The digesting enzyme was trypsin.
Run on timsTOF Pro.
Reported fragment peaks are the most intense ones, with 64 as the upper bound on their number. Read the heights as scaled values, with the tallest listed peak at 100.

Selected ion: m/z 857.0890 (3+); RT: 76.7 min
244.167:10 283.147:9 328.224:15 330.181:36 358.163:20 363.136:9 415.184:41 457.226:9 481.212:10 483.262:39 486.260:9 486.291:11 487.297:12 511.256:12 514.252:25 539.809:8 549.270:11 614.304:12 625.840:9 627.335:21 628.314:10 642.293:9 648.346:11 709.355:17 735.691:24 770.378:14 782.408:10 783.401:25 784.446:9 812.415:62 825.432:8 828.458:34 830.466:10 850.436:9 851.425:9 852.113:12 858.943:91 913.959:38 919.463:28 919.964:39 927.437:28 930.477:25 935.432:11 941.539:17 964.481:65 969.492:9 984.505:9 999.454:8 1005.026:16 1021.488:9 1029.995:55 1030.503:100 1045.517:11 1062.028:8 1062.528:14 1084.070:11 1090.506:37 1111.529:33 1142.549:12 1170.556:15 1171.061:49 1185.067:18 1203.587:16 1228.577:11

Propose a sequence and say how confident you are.
ISFYMTNFGEEATHIGSAAALNPK
Estimated confidence: 99%
Alternatives: none found

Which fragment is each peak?
1030.503 [y20^2 13C] | 964.481 [y19^2] | 1029.995 [y20^2] | 483.262 [a4] | 913.959 [y18^2] | 330.181 [b3-H2O] | 828.458 [y9] | 1111.529 [y21^2] | 783.401 [y16^2] | 1185.067 [y22^2] | 941.539 [y10] | 511.256 [b4] | 614.304 [a5] | 1228.577 [y23^2] | 244.167 [y2] | 851.425 [precursor-NH3^3] | 1021.488 [y20-NH3^2] | 642.293 [b5] | 625.840 [y13^2] | 539.809 [y11^2]

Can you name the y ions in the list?
y2, y9, y10, y11, y13, y16, y18, y19, y20, y21, y22 and y23.

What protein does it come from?
2-oxoisovalerate dehydrogenase subunit alpha (EDS130_LOCUS27464, A0A814ZCA3, Adineta ricciae), residues 127 to 150 (shared; other genes: 2).